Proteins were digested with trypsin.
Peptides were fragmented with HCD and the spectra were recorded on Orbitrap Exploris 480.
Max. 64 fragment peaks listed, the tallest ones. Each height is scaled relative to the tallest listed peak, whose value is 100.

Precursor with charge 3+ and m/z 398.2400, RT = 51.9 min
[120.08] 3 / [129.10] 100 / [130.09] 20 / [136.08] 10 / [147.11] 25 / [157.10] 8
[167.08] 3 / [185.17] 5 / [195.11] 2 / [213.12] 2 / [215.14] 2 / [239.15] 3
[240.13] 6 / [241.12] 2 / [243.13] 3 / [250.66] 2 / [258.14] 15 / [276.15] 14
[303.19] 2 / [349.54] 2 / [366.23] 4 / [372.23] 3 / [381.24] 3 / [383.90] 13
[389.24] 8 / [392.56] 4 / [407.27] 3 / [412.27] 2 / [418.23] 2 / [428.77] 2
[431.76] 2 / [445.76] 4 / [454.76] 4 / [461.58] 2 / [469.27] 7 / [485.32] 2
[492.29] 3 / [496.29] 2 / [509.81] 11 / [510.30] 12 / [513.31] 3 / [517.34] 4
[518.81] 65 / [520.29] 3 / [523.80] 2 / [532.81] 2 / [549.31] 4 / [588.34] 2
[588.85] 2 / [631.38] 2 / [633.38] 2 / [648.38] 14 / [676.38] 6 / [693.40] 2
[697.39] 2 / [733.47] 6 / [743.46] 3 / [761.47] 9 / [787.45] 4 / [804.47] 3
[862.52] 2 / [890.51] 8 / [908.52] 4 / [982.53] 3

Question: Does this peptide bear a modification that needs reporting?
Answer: Yes. The peptide carries the following: carbamylation on the N-terminus.

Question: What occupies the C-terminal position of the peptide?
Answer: Lysine (K)

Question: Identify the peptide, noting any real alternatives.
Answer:
1. (+43.01)-IVRTYKIEK | 0.90

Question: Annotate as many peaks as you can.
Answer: y(1) 147.11, y(2) 276.15, y(3) 389.24, y(4) 517.34, y(7) 2+ 469.27, y(8) 2+ 518.81, b(1) 157.10, b(3) 412.27, b(4) 513.31, b(5) 676.38, b(6) 804.47, b(8) 2+ 523.80, y(1)-NH3 130.09, y(2)-H2O 258.14, y(4)-NH3 2+ 250.66, y(8)-H2O 2+ 509.81, y(8)-NH3 2+ 510.30, b(4)-NH3 496.29, b(6)-NH3 787.45, a(1) 129.10, a(4) 485.32, a(5) 648.38, parent-NH3 3+ 392.56, int(IE-CO) 215.14, int(IE) 243.13, int(VRTY) 520.29, int(RTYK) 549.31, immonium Y 136.08

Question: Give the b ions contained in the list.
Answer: b1, b3, b4, b5, b6 and b8.